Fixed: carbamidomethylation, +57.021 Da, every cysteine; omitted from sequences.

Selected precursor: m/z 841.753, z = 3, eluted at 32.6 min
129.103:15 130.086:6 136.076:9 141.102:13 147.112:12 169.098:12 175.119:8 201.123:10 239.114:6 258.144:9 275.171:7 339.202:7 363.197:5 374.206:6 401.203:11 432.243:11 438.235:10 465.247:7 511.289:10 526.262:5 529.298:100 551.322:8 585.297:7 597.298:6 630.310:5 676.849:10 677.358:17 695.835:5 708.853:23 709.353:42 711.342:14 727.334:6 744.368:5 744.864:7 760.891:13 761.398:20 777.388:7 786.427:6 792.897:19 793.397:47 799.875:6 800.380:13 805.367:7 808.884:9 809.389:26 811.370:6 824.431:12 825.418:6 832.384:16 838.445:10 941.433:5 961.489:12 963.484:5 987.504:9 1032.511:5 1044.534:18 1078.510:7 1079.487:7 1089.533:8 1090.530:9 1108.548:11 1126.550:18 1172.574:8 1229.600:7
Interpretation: KTGSPGGPGVSGGSPAGGAGGGSSGLPPSTK
How sure: 0.90
Molecular formula: C104H171N33O40; Calculated monoisotopic mass: 2522.2361 Da; Share of listed intensity explained: 36%; Cleavages seen: 13 of 30; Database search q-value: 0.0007; From protein: Cytoplasmic dynein 1 light intermediate chain 1 (DYNC1LI1, Q9Y6G9); Location: 455-485; Measured neutral mass: 2522.237 Da
Peak assignments:
- 147.11: y1+
- 432.24: y4+
- 529.30: y5+
- 786.43: y8+
- 987.50: y11+
- 1044.53: y12+
- 1172.57: y14+
- 1229.60: y15+
- 374.21: b4+
- 585.30: b7+
- 838.45: b10+
- 1126.55: b14+
- 941.43: b25++
- 129.10: y1-H2O+
- 130.09: y1-NH3+
- 511.29: y5-H2O+
- 1108.55: b14-H2O+
- 695.84: b18-H2O++
- 258.14: internal-SGL
- 465.25: internal-PGGPGV

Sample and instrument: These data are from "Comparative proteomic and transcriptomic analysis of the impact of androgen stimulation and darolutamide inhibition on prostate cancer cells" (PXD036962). Species sampled: Homo sapiens. Sample conditions: strain: VCaP; material: prostate cancer cell line. Enzyme: trypsin. Recorded with HCD fragmentation (instrument: Q Exactive Plus).